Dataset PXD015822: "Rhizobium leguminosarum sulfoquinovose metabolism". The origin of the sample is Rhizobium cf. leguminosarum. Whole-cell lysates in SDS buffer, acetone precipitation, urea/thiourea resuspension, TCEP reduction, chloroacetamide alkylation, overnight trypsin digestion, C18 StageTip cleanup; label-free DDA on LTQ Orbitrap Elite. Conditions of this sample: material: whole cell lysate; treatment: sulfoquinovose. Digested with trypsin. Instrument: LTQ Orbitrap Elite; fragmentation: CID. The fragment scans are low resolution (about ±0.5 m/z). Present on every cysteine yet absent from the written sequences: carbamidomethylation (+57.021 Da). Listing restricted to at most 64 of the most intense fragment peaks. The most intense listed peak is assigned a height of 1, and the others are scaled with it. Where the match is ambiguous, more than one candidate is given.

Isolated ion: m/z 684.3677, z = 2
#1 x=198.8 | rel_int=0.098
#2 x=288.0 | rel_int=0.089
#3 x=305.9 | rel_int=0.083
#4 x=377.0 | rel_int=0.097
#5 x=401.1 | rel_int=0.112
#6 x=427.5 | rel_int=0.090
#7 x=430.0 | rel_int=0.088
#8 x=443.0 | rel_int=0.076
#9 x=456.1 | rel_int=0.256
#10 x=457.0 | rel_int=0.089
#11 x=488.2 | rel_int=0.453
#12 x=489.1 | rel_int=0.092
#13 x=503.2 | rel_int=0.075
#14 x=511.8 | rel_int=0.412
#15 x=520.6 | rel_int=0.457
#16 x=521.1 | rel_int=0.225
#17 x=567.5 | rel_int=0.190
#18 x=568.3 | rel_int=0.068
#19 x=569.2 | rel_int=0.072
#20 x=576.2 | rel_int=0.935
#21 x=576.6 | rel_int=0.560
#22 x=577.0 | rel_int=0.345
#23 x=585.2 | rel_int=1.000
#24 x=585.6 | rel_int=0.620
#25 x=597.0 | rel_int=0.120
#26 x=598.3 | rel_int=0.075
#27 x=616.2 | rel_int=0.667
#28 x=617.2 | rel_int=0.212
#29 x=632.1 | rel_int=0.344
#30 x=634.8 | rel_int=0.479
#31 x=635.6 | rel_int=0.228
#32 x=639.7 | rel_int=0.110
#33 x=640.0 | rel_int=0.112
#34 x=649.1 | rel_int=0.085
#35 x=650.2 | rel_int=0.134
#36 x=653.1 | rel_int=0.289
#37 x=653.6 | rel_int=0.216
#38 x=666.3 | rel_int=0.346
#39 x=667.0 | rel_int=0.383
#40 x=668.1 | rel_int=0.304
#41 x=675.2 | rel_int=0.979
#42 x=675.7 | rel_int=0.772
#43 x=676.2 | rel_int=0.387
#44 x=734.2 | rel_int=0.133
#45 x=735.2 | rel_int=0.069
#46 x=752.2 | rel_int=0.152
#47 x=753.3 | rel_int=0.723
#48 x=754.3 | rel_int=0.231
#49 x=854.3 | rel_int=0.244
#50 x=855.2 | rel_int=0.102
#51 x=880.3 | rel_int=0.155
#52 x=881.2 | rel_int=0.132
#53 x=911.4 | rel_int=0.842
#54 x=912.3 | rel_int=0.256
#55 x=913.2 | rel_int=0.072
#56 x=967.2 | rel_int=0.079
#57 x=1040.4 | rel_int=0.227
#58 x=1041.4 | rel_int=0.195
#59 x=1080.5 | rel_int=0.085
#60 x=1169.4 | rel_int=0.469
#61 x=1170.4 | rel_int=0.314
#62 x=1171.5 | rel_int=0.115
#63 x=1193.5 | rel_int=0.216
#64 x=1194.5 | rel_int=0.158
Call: VVEEGTHQSLIR (0.99)
Mods: none
Molecular formula: C58H98N18O20
Precursor mass error: +0.3 ppm
Matched intensity: 52%
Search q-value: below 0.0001
Order not shown by the fragments: none
Ions assigned: {"288.0": "y2+", "401.1": "y3+", "488.2": "y4+", "616.2": "y5+", "753.3": "y6+", "854.3": "y7+", "911.4": "y8+", "456.1": "y8++", "1040.4": "y9+", "520.6": "y9++", "1169.4": "y10+", "585.2": "y10++", "634.8": "y11++", "752.2": "b7+", "880.3": "b8+", "967.2": "b9+", "1080.5": "b10+", "1193.5": "b11+", "734.2": "b7-H2O+", "377.0": "y6++ or b7++", "675.2": "precursor-H2O++", "489.1": "y4+ isotope", "617.2": "y5+ isotope", "754.3": "y6+ isotope", "855.2": "y7+ isotope", "912.3": "y8+ isotope", "1170.4": "y10+ isotope", "1194.5": "b11+ isotope"}